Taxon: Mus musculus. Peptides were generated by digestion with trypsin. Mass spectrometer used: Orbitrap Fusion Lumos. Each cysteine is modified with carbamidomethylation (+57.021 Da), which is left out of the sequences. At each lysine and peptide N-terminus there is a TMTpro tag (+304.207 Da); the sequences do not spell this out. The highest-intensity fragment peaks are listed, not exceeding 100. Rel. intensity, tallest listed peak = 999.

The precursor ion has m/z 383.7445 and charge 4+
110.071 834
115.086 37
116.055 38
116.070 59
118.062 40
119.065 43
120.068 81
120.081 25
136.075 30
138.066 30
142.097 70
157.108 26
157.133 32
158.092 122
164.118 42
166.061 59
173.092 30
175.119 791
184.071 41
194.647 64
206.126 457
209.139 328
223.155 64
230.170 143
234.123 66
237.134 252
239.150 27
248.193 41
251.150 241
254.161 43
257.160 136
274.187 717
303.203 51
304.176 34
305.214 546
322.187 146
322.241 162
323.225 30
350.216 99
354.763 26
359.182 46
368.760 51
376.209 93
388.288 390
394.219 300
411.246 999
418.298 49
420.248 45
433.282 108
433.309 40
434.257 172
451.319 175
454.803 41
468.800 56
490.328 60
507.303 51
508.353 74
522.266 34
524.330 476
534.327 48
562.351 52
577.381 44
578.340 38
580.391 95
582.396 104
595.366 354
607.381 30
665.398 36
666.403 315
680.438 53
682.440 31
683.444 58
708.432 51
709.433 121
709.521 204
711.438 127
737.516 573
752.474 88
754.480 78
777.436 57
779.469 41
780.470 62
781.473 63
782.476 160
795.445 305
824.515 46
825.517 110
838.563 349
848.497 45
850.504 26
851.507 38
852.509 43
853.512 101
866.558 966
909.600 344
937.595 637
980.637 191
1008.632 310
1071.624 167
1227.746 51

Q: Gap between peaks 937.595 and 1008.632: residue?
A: Measured gap 71.037 versus residue mass 71.037: a match to alanine (A).

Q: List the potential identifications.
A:
#1 KEAALHVR - 0.99

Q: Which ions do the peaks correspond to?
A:
- 110.071: imm(H)
- 157.108: y1-H2O
- 158.092: y1-NH3
- 175.119: y1
- 206.126: y3²⁺
- 209.139: HV-CO internal
- 223.155: LH-CO internal
- 237.134: HV internal
- 251.150: LH internal
- 257.160: y2-NH3
- 274.187: y2
- 305.214: intact tag
- 322.187: ALH internal
- 350.216: LHV internal
- 394.219: y3-NH3
- 411.246: y3
- 507.303: y4-NH3
- 524.330: y4
- 578.340: y5-NH3
- 595.366: y5
- 666.403: y6
- 709.521: a1
- 737.516: b1
- 777.436: y7-H2O
- 795.445: y7
- 838.563: a2
- 866.558: b2
- 909.600: a3
- 937.595: b3
- 980.637: a4
- 1008.632: b4

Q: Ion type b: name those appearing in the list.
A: b1, b2, b3 and b4.